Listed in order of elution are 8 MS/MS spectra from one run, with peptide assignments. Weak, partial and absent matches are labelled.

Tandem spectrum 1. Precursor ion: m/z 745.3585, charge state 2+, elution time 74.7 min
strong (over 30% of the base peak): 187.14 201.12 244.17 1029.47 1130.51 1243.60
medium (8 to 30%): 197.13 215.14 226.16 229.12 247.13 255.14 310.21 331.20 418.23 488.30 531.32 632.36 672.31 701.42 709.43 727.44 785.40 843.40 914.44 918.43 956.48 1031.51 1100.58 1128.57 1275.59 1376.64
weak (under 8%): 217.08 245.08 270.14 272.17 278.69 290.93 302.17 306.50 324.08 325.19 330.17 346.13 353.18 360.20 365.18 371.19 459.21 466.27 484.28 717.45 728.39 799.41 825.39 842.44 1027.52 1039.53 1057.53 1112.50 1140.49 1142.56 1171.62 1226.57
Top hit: ITDEIRNNTADLD
Chance of being right: 0.99
Not ruled out: none close
Calculated mass: 1488.7056 Da
Matched intensity: 42%
From protein: Oxidoreductase, Gfo/Idh/MocA family (CT0991, Q8KDQ4)
Species: Chlorobaculum tepidum
Neutral mass: 1488.702 Da
Order taken from the database: L12-D13
Peak assignments:
a2 187.14
b2-H2O 197.13
b2 215.14
y2-H2O 229.12
y2 247.13
a3 302.17
b3 330.17
TDE internal 346.13
b4 459.21
b6 728.39
b7 842.44
y8 918.43
b8 956.48
y9 1031.51
b9-H2O 1039.53
b9 1057.53
a10 1100.58
b10 1128.57
y10-H2O 1142.56
b11-NH3 1226.57
b11 1243.60
y11 1275.59
y12 1376.64

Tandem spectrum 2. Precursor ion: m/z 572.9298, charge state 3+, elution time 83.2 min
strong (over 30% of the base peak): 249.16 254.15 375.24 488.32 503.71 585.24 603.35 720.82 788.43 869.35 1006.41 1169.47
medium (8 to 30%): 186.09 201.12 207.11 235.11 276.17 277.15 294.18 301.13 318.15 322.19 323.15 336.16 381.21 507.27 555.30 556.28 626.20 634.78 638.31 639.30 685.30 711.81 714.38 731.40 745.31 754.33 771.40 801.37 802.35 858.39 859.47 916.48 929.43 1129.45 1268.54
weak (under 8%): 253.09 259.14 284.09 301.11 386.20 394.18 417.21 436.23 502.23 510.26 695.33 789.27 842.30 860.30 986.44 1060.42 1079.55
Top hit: LYATVYHDDEESFK
Chance of being right: 0.99
Not ruled out: none close
Calculated mass: 1715.7679 Da
Matched intensity: 53%
From protein: Alanine--tRNA ligase (alaS, Q8KG04)
Species: Chlorobaculum tepidum
Neutral mass: 1715.768 Da
Order taken from the database: F13-K14
Peak assignments:
TV internal 201.12
YA-CO internal 207.11
YA internal 235.11
a2 249.16
HD internal 253.09
b2 277.15
y2 294.18
YH internal 301.13
YAT-H2O internal 318.15
YAT internal 336.16
y3 381.21
y8^2+ 503.71
y4 510.26
y9^2+ 585.24
y10^2+ 634.78
y5 639.30
y11^2+ 685.30
y12-H2O^2+ 711.81
y12^2+ 720.82
y6 754.33
y13^2+ 802.35
y7 869.35
y8 1006.41
y9 1169.47
y10 1268.54
Likely also present: IAHNAMYGAGQDIVTR (3+), giving y2 276.17, b3 322.19, y3 375.24, b4 436.23, y4 488.32, b5 507.27, y5 603.35, b6 638.31, y6 731.40, y7 788.43, b7 801.37, b8 858.39, y8 859.47, y9 916.48, b9 929.43, y10 1079.55

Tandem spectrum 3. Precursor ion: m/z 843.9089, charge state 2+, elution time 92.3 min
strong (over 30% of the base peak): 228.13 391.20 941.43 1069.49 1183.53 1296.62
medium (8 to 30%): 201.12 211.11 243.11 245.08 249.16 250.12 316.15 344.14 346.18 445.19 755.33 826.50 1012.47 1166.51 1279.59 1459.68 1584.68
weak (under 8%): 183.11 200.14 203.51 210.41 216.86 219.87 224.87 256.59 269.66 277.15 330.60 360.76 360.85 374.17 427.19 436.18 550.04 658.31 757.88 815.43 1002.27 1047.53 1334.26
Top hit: INYLNGAVSGTGSYDR
Chance of being right: 0.90
Not ruled out: none close
Calculated mass: 1685.8009 Da
Matched intensity: 70%
From protein: Amine oxidase domain-containing protein (CT1357, Q8KCQ6)
Species: Chlorobaculum tepidum
Neutral mass: 1685.803 Da
Order taken from the database: I1-N2, V8-S9, G10-R16
Peak assignments:
a2 200.14
b2-NH3 211.11
b2 228.13
NGA internal 243.11
YL-CO internal 249.16
YL internal 277.15
b3-NH3 374.17
b3 391.20
y3-NH3 436.18
b6-NH3 658.31
y7 755.33
y9 941.43
y10 1012.47
y11 1069.49
y12-NH3 1166.51
y12 1183.53
y13-NH3 1279.59
y13 1296.62
y14 1459.68

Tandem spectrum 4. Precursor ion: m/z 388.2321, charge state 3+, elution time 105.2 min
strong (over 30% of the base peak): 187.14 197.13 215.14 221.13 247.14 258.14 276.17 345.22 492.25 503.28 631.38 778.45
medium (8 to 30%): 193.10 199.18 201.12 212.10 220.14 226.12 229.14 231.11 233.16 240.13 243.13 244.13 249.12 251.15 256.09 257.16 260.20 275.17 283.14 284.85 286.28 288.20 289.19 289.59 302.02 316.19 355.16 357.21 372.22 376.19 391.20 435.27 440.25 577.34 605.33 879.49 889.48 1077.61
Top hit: GLITFKDIQK
Chance of being right: 0.99
Not ruled out: none close
Calculated mass: 1161.6758 Da
Matched intensity: 27%
From protein: Inosine-5'-monophosphate dehydrogenase (guaB, Q8KCW4)
Species: Chlorobaculum tepidum
Neutral mass: 1161.674 Da
Order taken from the database: G1-I3, D7-I8, Q9-K10
Peak assignments:
y2-H2O 257.16
y2-NH3 258.14
y2 275.17
y5^2+ 316.19
KDI internal 357.21
FKD internal 391.20
y7^2+ 440.25
TFKD internal 492.25
y4 503.28
y5 631.38
y6 778.45
y7 879.49

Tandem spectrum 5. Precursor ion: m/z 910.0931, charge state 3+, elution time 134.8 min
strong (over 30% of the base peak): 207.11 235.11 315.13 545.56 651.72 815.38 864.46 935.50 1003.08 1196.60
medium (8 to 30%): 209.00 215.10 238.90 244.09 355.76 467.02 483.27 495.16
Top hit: YAAGADVLDVYTNDGGFALNAM[Oxidation]HAGAK
Chance of being right: 0.60
Not ruled out: none close
Neutral mass: 2727.257 Da
Peak assignments:
a2 207.11
b2 235.11
GAD internal 244.09
AGAD internal 315.13
y5 483.27
y8 815.38
y9-CH4SO 864.46
y10-CH4SO 935.50

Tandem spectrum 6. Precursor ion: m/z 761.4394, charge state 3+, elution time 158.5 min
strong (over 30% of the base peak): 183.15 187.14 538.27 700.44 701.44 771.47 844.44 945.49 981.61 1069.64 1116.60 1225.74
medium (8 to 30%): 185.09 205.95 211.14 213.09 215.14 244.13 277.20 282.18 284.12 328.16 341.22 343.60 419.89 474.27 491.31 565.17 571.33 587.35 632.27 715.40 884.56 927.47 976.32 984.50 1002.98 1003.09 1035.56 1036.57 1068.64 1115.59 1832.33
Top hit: KTLTEAAETIGVSPLALQQALK
Chance of being right: 0.90
Not ruled out: none close
Calculated mass: 2281.2893 Da
Matched intensity: 43%
From protein: Flavinylation-associated cytochrome domain-containing protein (CT0275, Q8KFP7)
Species: Chlorobaculum tepidum
Neutral mass: 2281.296 Da
Order taken from the database: K1-A7, I10-G11, Q18-K22
Peak assignments:
GVS internal 244.13
PLA internal 282.18
QQA internal 328.16
y9^2+ 491.31
y5 587.35
y6 700.44
b7 715.40
y7 771.47
b8 844.44
y8 884.56
b9-H2O 927.47
b9 945.49
y9 981.61
y10 1068.64
b11 1115.59

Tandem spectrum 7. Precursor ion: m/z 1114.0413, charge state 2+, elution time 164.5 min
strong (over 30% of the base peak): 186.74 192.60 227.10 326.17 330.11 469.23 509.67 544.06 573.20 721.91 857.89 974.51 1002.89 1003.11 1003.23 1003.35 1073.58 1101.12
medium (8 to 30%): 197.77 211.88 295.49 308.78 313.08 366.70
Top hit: [Gln->pyro-Glu]-QAM[Oxidation]ENPEIEIVGINDLTDVK
Chance of being right: 0.60
Not ruled out: none close
Neutral mass: 2226.068 Da
Peak assignments:
b3-NH3 313.08
b3 330.11
PEIE internal 469.23
b5 573.20
y9 974.51
y10 1073.58

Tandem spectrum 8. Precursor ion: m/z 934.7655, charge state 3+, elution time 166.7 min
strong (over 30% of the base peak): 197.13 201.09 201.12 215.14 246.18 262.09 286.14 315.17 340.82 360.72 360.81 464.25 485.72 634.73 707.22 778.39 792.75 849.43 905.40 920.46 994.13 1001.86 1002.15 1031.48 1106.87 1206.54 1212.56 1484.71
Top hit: TVNM[Oxidation]PSSATTAEIGDVYEAAWQSMVK
Chance of being right: 0.90
Not ruled out: none close
Calculated mass: 2801.2888 Da
Matched intensity: 54%
From protein: Vitamin B12-dependent ribonucleotide reductase (CT0578, Q8KEV4)
Species: Chlorobaculum tepidum
Neutral mass: 2801.275 Da
Order taken from the database: T1-V2, M4-T9, T10-E12, I13-V16, Y17-E18, W21-Q22, S23-M24, V25-K26
Peak assignments:
AE internal 201.09
b2 201.12
y2 246.18
NM[Oxidation] internal 262.09
IGD internal 286.14
b3 315.17
y4 464.25
y6 778.39
y7 849.43
b9 905.40
y8 920.46
b12 1206.54
y10 1212.56

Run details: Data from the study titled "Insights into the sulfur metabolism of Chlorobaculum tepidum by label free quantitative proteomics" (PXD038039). This one is from Chlorobaculum tepidum TLS. Sample conditions: material: whole cell lysate; time: 40 hours post incubation. The sample was digested using trypsin. Fragmented using HCD.